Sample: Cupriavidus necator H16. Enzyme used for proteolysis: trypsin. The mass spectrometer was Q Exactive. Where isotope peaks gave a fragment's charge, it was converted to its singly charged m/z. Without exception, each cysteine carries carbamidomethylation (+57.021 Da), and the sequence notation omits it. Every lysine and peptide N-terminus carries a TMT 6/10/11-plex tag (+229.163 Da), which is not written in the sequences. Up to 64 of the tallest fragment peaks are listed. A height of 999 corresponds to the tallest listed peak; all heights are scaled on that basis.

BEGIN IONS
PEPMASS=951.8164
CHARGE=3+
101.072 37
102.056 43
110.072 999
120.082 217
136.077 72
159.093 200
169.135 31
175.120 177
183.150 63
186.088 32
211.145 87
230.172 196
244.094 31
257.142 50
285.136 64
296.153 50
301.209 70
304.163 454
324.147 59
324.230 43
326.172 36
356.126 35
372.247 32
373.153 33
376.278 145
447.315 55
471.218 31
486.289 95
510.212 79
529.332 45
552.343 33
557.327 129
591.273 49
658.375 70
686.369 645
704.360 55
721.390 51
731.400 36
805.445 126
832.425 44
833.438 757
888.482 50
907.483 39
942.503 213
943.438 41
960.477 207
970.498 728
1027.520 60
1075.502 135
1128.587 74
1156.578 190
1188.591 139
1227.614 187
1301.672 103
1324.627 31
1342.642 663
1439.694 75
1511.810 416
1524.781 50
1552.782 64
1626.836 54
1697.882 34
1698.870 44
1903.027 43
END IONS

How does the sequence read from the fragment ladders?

Precursor: m/z 951.8164; charge: 3+; neutral mass: 2852.427 Da.

y series from the C-terminal end, starting value H2O + H+ (19.018):
y1 175.120: +156.102 = R
y2 304.163: +129.043 = E
y ion 591.273: +287.110 = a gap that may be T + W (this step gives no order)
y ion 704.360: +113.087 = L/I
y ion 832.425: +128.065 = Q
y ion 960.477: +128.052 = Q
y ion 1075.502: +115.025 = D
y ion 1188.591: +113.089 = L/I
y ion 1301.672: +113.081 = L/I
y ion 1511.810: +210.138 = a gap that may be L/I + P (this step gives no order)
y ion 1626.836: +115.026 = D
y ion 1697.882: +71.046 = A
Step from the final y ion to the whole peptide (MH+): 1155.55 = a gap that this step does not resolve

From a start of one proton (1.007), the b ions read from the N-terminal end:
b1 301.209: +300.202 = A with the terminal +229.16
b2 372.247: +71.038 = A
b3 486.289: +114.042 = N
b4 557.327: +71.038 = A
b5 686.369: +129.042 = E
b6 833.438: +147.069 = F
b7 970.498: +137.060 = H
b8 1156.578: +186.080 = W
b9 1227.614: +71.036 = A
b10 1342.642: +115.028 = D
b11 1439.694: +97.052 = P
b12 1552.782: +113.088 = L/I

That gives AANAEFHWADPLLLDQQL[287.110]ER; these steps do not settle the rest. Read L as L or I.

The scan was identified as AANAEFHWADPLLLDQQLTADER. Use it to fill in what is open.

287.110: TAD, 287.112 by calculation
Calculated mass 2852.430 Da; observed 2852.427 Da.

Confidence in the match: firm, 99%
Peak annotations: 101.072 Imm-Q, 102.056 Imm-E, 110.072 Imm-H, 120.082 Imm-F, 159.093 Imm-W, 175.120 y1, 183.150 int PL-28, 186.088 int AN, 211.145 int PL, 230.172 tag ion, 244.094 int DQ, 257.142 int FH-28, 285.136 int FH, 296.153 int HW-28, 301.209 b1, 304.163 y2, 324.147 int HW, 324.230 int PLL, 326.172 int DPL, 372.247 b2, 373.153 int WAD, 471.218 int FHW, 486.289 b3, 510.212 int HWAD, 529.332 a4, 552.343 int PLLLD, 557.327 b4, 591.273 y5, 658.375 a5, 686.369 b5, 704.360 y6, 805.445 a6, 832.425 y7, 833.438 b6, 942.503 a7, 960.477 y8, 970.498 b7, 1075.502 y9, 1128.587 a8, 1156.578 b8, 1188.591 y10, 1227.614 b9, 1301.672 y11, 1324.627 b10-18, 1342.642 b10, 1439.694 b11, 1511.810 y13, 1524.781 a12, 1552.782 b12, 1626.836 y14, 1697.882 y15